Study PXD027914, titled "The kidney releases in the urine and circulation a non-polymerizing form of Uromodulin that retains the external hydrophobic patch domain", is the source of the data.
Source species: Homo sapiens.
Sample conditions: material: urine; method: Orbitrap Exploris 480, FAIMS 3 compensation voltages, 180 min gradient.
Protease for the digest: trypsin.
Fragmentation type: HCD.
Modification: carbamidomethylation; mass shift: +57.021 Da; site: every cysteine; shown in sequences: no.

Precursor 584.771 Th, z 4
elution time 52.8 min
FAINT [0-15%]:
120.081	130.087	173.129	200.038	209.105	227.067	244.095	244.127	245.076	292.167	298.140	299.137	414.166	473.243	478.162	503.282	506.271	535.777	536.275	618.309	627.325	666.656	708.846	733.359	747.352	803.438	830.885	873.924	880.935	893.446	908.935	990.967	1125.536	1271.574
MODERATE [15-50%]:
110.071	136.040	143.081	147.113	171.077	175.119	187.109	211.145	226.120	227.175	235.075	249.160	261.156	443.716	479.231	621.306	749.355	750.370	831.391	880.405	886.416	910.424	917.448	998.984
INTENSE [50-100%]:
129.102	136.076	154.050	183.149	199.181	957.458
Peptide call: SM(ox)QDVVEDYKSKYEDEINK
ID confidence: near certain
Modified residues: oxidation on M2
Explained intensity: 35%
Species: Homo sapiens
Observed mass: 2335.055 Da
Peak assignments: 129.10: y1-H2O; 130.09: y1-NH3; 136.08: immonium Y; 147.11: y1; 171.08: b2-CH4SO; 235.08: b2; 244.13: y2-NH3; 261.16: y2; 299.14: b3-CH4SO; 478.16: b4; 503.28: y4; 618.31: y5; 627.33: y10^2; 708.85: y11^2; 747.35: y6; 830.89: y13^2; 831.39: y13^2+i; 880.41: y14^2; 910.42: y7; 1125.54: y9